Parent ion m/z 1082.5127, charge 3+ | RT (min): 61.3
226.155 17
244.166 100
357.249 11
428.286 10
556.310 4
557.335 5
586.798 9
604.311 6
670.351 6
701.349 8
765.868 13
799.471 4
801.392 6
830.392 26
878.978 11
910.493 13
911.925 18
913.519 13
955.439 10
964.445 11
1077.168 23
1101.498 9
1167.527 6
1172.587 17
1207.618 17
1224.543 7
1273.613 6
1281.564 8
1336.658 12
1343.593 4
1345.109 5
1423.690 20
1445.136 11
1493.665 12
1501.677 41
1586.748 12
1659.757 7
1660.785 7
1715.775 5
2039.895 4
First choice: KGPLGRWDFDTQEEYSEYMNNKEALPK
Est. probability: 0.99
Mods: none; Elemental formula: C144H213N37O47S; Theoretical neutral mass: 3244.5135 Da; Bonds covered: 16 of 26; Protein match: Protein Red (Ik, Q9Z1M8); Position in protein: 475-501; Neutral mass: 3244.516 Da; Order not shown by the fragments: K1-D8, F9-D10, N21-K22, P26-K27
Interpreted peaks:
226.155 17 y2-H2O
244.166 100 y2
357.249 11 y3
428.286 10 y4
556.310 4 unknown
557.335 5 y5
586.798 9 b10++
604.311 6 y10++
670.351 6 unknown
701.349 8 b12++
765.868 13 b13++
799.471 4 y7
801.392 6 unknown
830.392 26 b14++
878.978 11 unknown
910.493 13 b8
911.925 18 b15++
913.519 13 y8
955.439 10 b16++
964.445 11 unknown
1077.168 23 unknown
1101.498 9 b18++
1167.527 6 unknown
1172.587 17 b10
1207.618 17 y10
1224.543 7 unknown
1273.613 6 b11
1281.564 8 unknown
1336.658 12 y11
1343.593 4 unknown
1345.109 5 b22++
1423.690 20 y12
1445.136 11 b24++
1493.665 12 unknown
1501.677 41 b25++
1586.748 12 y13
1659.757 7 b14
1660.785 7 unknown
1715.775 5 y14
2039.895 4 unknown

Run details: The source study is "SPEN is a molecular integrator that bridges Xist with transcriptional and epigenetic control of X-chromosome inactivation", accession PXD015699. Taxonomy: Mus musculus. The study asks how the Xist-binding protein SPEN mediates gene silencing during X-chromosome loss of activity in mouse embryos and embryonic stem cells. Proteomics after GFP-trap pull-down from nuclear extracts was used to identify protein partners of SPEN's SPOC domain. Sample conditions: material: nuclear extract; extract: GFP-trap immunoprecipitate. Proteolysis was carried out with trypsin. The mass spectrometer used was Q Exactive HF-X, with HCD as the fragmentation method.